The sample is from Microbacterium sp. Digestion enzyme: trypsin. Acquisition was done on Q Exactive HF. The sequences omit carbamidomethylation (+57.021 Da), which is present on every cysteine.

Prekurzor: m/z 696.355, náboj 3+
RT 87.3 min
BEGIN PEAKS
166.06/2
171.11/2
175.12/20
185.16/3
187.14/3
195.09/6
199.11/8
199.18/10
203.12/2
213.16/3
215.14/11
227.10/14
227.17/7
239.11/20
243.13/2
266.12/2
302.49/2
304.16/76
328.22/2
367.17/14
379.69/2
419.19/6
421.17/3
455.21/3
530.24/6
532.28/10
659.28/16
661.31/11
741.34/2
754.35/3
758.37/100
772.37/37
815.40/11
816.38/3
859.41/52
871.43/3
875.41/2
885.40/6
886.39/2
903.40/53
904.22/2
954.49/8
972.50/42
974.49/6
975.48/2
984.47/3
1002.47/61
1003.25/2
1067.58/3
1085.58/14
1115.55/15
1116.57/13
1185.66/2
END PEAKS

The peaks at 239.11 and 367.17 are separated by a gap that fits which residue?
The interval measures 128.06 and matches glutamine (Q), residue mass 128.06.

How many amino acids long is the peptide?
It has 17 residues.

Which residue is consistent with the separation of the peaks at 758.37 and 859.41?
For a gap of 101.04, the match is threonine (T), with residue mass 101.05.

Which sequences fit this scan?
#1 THQYELMVILTPEIDER: 99%

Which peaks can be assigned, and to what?
TP-CO internal	171.11
y1	175.12
VI-CO internal	185.16
LT-CO internal	187.14
TP internal	199.11
IL-CO internal	199.18
VI internal	213.16
LT internal	215.14
PE internal	227.10
IL internal	227.17
b2	239.11
EL internal	243.13
HQ internal	266.12
y2	304.16
ILT internal	328.22
b3	367.17
y6^2	379.69
y3	419.19
QYE internal	421.17
PEID internal	455.21
b4	530.24
y4	532.28
b5	659.28
y5	661.31
y6-NH3	741.34
b6-H2O	754.35
y6	758.37
b6	772.37
y7	859.41
a7	875.41
b7-H2O	885.40
b7	903.40
y8-H2O	954.49
y8	972.50
b8-H2O	984.47
b8	1002.47
y9-H2O	1067.58
y9	1085.58
b9	1115.55